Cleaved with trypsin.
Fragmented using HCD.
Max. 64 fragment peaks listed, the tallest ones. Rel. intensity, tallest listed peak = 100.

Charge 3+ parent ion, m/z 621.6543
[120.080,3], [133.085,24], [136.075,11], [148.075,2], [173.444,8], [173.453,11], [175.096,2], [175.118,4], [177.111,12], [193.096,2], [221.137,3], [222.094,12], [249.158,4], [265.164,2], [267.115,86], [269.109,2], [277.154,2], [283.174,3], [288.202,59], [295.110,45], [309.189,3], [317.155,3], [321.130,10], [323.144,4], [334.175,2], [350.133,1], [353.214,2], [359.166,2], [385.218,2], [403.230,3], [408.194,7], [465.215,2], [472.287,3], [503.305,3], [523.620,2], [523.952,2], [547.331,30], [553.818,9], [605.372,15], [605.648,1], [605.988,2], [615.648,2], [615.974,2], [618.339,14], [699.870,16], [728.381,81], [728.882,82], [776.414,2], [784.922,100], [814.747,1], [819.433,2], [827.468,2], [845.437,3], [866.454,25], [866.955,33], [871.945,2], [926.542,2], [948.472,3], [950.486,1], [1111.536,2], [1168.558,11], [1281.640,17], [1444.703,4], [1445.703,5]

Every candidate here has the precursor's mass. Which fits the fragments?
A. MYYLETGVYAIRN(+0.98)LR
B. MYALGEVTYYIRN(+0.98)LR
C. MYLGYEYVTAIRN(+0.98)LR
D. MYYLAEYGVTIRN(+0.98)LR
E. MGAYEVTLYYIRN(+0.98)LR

Choice C (MYLGYEYVTAIRN(+0.98)LR).

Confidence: 99%
Peaks accounted for: [(136.075, "immonium Y"), (175.118, "y1"), (249.158, "int(YL-CO)"), (267.115, "a2"), (277.154, "int(YL)"), (288.202, "y2"), (295.110, "b2"), (334.175, "int(YLG)"), (350.133, "int(GYE)"), (385.218, "y3-H2O"), (403.230, "y3"), (408.194, "b3"), (465.215, "b4"), (472.287, "y8^2"), (523.620, "y13^3"), (523.952, "y13^3+i"), (553.818, "y9^2"), (615.648, "precursor-H2O^3"), (615.974, "precursor-NH3^3"), (618.339, "y10^2"), (699.870, "y11^2"), (728.381, "y12^2"), (728.882, "y12^2+i"), (776.414, "y13-NH3^2"), (784.922, "y13^2"), (827.468, "y7-NH3"), (866.454, "y14^2"), (866.955, "y14^2+i"), (926.542, "y8-NH3")]